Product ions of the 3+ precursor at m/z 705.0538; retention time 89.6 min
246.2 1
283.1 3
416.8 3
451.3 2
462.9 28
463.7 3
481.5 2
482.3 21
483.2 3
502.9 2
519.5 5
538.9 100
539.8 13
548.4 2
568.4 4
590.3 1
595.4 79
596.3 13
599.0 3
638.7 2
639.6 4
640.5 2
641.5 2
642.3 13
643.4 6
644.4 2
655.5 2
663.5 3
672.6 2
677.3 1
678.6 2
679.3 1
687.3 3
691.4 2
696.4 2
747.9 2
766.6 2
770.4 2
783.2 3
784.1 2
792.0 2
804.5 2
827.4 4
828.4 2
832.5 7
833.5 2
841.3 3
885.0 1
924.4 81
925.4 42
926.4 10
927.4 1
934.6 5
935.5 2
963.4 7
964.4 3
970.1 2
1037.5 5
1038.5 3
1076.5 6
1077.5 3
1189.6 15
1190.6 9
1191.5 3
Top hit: [TMTpro]-PGMLEMLLPGQPEAVAR
Assignment confidence: near certain, 99%
Competing matches: none close
PTMs: a TMTpro tag on the N-terminus
Molecular formula: C87[13C]7H158N22[15N]2O26S2
Calculated mass: 2112.1396 Da
Precursor error: -0.0 ppm
Matched intensity: 79%
Backbone bonds with an ion: 9 of 16
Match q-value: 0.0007
Protein: Glutathione synthetase (GSS, P48637)
Residues: 314-330
Protein's organism: Homo sapiens
Annotation: y6 = 642.3, y7 = 770.4, y8 = 827.4, y9 = 924.4, y9^2 = 462.9, y10 = 1037.5, b5 = 832.5, b6 = 963.4, b6^2 = 482.3, b7 = 1076.5, b7^2 = 538.9, b8 = 1189.6, b8^2 = 595.4, b15^2 = 934.6, b16^2 = 970.1, b10-H2O^2 = 663.5, y6+i = 643.4, y8+i = 828.4, b5+i = 833.5, y9+i = 925.4, b6+i = 964.4, y10+i = 1038.5, b7+i = 1077.5, b8+i = 1190.6

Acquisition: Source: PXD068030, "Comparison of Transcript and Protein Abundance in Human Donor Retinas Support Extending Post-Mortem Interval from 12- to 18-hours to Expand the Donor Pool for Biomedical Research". The sample under study is from Homo sapiens. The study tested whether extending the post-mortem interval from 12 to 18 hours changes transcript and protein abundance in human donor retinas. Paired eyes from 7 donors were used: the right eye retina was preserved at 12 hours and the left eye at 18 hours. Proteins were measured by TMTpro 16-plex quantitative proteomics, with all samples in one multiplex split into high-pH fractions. Digested with trypsin. The measurements used Orbitrap Eclipse as the mass spectrometer and CID for fragmentation. The fragment scans are low resolution (about ±0.5 m/z).